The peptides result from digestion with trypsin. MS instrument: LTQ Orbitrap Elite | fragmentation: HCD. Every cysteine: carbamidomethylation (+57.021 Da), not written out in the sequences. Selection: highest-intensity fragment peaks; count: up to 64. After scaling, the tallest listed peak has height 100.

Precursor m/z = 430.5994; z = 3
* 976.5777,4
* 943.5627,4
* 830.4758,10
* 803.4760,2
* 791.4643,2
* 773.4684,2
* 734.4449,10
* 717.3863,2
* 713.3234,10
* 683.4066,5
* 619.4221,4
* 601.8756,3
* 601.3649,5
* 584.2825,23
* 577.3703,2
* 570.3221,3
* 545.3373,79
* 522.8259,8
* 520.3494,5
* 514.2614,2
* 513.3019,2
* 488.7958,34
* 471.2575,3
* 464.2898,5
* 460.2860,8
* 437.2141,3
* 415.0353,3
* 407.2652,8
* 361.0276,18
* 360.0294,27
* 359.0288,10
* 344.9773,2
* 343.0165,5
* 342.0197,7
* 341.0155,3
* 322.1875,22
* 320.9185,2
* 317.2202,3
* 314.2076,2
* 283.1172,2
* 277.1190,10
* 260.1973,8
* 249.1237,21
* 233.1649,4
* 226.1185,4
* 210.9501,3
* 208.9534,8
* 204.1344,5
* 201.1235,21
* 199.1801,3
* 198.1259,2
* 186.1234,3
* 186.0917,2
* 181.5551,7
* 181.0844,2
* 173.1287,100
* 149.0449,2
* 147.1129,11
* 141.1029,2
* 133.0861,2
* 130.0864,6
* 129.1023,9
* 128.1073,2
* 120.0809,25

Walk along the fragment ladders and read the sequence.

The precursor ion (m/z 430.5994, charge 3+) has a neutral mass of 1288.776 Da.

y series, reading in from the C-terminus, initial value water plus a proton (19.018):
y1 147.1129: +128.0951 = K
y2 260.1973: +113.0844 = L/I
y3 407.2652: +147.0679 = F
y4 520.3494: +113.0842 = L/I
y5 619.4221: +99.0727 = V
y6 734.4449: +115.0228 = D
y8 976.5777: +242.1328 = a gap that may be E + L/I, or K + N (this step gives no order)
Gap from the last y ion to MH+: 313.21 = an unresolved gap

Starting from a proton (1.007), the b series reads from the N-terminus:
b2 201.1235: +200.1162 = a gap that may be L/I + S, or T + V (this step gives no order)
b3 314.2076: +113.0841 = L/I

What the steps support is <gap 200.1162>L<gap 242.1328>DVLFLK; they leave the rest open. I and L are not distinguished.

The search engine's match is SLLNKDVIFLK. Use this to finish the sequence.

SL weighs 200.116, for the gap of 200.1162.
NK weighs 242.138, for the gap of 242.1328.
Calculated mass 1288.775 Da; observed 1288.776 Da.

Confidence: 99%
Fragment ions: 120.08 [imm F] | 129.10 [y1-18] | 130.09 [y1-17] | 147.11 [y1] | 173.13 [a2] | 201.12 [b2] | 204.13 [y3^2+] | 260.20 [y2] | 314.21 [b3] | 407.27 [y3] | 471.26 [int(LNKD)] | 488.80 [y8^2+] | 520.35 [y4] | 545.34 [y9^2+] | 601.88 [y10^2+] | 619.42 [y5] | 734.44 [y6] | 976.58 [y8]